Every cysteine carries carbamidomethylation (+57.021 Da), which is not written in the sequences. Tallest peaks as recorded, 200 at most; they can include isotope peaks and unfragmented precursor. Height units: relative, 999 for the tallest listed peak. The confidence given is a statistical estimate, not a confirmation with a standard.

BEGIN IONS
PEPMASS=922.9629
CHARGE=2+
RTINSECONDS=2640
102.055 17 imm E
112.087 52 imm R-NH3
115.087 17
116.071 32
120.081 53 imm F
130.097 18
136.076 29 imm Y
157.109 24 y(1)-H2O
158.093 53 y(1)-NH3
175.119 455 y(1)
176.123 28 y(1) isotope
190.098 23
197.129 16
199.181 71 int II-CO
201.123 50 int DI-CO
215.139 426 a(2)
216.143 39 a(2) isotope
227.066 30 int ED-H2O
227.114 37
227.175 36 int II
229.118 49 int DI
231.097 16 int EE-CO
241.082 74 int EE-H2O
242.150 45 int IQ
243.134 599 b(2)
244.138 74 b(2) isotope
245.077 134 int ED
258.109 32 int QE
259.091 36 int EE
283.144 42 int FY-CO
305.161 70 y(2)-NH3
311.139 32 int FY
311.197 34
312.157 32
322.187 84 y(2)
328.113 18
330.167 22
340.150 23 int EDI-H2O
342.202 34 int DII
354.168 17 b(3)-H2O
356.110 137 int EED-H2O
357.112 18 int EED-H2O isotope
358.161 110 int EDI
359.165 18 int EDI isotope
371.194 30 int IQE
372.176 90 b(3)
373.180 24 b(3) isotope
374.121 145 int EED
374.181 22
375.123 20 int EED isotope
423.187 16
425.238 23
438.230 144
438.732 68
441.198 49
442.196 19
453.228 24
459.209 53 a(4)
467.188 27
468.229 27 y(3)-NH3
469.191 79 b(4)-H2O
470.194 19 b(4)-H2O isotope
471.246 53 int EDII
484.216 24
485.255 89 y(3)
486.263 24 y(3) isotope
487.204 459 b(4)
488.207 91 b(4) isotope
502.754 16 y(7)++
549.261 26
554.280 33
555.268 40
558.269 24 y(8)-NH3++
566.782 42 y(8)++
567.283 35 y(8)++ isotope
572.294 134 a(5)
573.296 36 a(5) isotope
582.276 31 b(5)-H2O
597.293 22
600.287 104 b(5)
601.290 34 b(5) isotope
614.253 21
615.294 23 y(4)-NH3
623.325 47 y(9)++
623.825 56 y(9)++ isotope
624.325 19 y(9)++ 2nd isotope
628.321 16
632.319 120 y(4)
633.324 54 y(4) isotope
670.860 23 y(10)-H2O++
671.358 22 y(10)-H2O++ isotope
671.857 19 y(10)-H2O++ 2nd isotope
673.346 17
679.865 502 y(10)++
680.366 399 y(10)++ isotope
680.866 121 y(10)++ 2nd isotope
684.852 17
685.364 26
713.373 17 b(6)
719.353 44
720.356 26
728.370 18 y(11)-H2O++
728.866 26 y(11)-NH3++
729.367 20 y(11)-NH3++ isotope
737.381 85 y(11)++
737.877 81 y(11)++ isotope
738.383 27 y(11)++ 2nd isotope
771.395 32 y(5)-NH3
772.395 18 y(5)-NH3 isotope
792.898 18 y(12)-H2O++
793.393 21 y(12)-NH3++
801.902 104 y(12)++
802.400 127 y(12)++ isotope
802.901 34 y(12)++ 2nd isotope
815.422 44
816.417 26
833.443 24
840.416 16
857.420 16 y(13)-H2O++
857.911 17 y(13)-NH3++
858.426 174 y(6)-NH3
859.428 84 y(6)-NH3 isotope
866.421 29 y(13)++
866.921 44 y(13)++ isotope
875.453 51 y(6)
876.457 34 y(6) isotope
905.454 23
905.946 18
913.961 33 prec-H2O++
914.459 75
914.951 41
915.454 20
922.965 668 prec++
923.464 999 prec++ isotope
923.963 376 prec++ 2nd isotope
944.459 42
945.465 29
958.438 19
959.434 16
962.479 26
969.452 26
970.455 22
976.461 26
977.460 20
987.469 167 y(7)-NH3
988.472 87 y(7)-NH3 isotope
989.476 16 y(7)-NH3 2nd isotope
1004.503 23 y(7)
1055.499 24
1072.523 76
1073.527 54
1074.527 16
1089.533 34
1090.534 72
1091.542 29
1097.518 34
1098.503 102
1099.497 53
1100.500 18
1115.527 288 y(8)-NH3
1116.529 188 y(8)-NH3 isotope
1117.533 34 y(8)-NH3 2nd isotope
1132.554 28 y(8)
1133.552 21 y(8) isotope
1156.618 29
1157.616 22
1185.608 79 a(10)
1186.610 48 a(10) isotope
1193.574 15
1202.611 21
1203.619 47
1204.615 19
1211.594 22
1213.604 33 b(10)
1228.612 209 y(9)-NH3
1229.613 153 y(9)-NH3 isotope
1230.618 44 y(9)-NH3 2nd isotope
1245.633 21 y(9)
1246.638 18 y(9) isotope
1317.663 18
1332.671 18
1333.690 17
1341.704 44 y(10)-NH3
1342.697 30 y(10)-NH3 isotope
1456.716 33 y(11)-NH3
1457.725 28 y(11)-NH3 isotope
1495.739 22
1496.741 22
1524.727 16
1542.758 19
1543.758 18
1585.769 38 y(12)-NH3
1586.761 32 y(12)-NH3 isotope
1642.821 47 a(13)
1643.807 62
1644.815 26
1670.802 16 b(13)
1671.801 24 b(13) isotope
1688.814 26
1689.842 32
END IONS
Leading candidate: LEEDIIQESRFYFR, probability 0.99
Modified residues: none | Calculated mass: 1843.9105 Da | Share of listed intensity explained: 82% | Bond coverage: 12 of 13 | Precursor neutral mass: 1843.911 Da | Residues whose order the peaks leave open: S9-R10

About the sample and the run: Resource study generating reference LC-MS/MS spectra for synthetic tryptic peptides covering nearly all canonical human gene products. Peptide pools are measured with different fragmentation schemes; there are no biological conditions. Experimental condition: run type: standard. Fragmentation used: HCD. No biological sample was used; the peptides were synthesised.